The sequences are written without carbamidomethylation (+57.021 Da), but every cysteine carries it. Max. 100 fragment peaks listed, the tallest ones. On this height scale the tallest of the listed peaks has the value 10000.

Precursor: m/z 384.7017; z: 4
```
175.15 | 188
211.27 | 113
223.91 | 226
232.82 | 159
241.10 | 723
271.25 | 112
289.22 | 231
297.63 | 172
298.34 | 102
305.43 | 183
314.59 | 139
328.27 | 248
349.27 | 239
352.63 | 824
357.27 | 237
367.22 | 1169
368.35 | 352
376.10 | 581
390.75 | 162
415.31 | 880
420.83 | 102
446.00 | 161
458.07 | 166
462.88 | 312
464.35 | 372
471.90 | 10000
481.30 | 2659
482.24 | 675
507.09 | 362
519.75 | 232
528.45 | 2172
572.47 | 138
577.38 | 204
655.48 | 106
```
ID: SKHFAEELLNGYK [probable]
Elemental formula: C70H106N18O21; Precursor error: -0.2 ppm; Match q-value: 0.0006; Source protein: Putative universal stress protein SAV1710 (SAV1710, Q99TF3); Protein positions: 60-72; Observed mass: 1534.778 Da; Order not shown by the fragments: S1-E7, G11-K13
Annotated peaks: 367.22 y(3), 481.30 y(4), 241.10 y(4)²⁺, 415.31 b(7)²⁺, 471.90 b(8)²⁺, 528.45 b(9)²⁺, 352.63 b(9)³⁺, 349.27 y(3)-H2O, 462.88 b(8)-H2O²⁺, 368.35 y(3) isotope

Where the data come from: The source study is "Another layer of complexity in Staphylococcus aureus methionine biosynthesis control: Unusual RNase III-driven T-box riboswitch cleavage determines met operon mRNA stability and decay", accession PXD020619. The sample was prepared from Staphylococcus aureus subsp. aureus str. Newman. Experimental condition: strain: Newman; material: cells; medium: chemically defined medium without methionine; treatment: methionine addition after methionine deprivation; dose: 10 mM methionine. Digestion of the proteins employed trypsin. The fragment scans are low resolution (about ±0.5 m/z).